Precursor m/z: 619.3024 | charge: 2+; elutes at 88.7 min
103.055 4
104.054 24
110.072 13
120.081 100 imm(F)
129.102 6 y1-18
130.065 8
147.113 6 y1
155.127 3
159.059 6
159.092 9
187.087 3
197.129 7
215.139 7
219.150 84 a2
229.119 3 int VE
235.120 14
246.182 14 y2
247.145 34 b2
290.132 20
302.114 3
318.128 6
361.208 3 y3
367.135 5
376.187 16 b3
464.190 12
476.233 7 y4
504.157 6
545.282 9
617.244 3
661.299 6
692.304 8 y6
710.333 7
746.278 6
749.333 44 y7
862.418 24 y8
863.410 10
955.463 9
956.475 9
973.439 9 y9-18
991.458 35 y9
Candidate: FVELGSEDDVK (very high, 99%)
Mods: none
Calculated mass: 1236.5874 Da
Error: +2.3 ppm
Explained intensity: 65%
Cleavages seen: 8 of 10
From protein: Heterogeneous nuclear ribonucleoprotein F (HNRNPF, P52597)
Protein positions: 58-68
Order not shown by the fragments: F1-V2, S6-E7

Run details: This one is from Homo sapiens. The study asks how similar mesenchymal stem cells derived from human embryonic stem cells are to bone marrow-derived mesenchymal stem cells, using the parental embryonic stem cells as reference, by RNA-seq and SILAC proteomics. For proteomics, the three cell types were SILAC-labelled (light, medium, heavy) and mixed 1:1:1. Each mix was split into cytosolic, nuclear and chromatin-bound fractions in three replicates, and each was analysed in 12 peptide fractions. Sample conditions: material: cultured cells; method: SILAC triplex (light, medium, heavy), Q Exactive HCD DDA; mixed cell types: embryonic stem cells, embryonic stem cell-derived MSC, bone marrow-derived MSC; extract: chromatin-bound protein fraction; fraction: 1. Fragmentation: HCD.